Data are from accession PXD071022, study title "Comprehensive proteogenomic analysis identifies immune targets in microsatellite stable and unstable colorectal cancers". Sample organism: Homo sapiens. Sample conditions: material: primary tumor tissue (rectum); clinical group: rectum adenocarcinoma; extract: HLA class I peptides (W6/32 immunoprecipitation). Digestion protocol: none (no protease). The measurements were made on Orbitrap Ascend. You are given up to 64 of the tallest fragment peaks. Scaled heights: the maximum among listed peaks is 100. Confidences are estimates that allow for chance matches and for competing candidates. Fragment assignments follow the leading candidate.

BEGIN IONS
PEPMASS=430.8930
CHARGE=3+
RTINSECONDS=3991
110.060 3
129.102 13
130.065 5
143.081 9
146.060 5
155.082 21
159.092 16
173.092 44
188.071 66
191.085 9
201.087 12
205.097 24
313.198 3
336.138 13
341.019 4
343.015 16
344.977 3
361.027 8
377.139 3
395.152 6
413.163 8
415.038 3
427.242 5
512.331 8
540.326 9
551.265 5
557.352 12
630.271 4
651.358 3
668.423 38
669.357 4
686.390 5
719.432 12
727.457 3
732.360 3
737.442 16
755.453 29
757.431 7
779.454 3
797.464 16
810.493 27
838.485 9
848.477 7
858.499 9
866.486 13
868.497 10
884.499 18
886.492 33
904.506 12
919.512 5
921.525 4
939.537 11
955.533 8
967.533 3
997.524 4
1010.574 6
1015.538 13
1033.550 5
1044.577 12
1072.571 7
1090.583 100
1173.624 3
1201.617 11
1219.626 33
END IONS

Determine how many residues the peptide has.
Residue count: 11.

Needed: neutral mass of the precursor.
A neutral mass of 1289.657 Da follows from (m/z − 1.00728) × 3.

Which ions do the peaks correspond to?
Imm-W	159.092
a2	173.092
b2	201.087
y1	205.097
int. GVR	313.198
y2	336.138
int. GVRN	427.242
int. RNIK	512.331
y4	551.265
b8	868.497
b9	955.533
y9-H2O	1072.571
y9	1090.583
y10-H2O	1201.617
y10	1219.626

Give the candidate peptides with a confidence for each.
AEGVRNIKSMW
Confidence: 99%
Alternative assignments: nothing close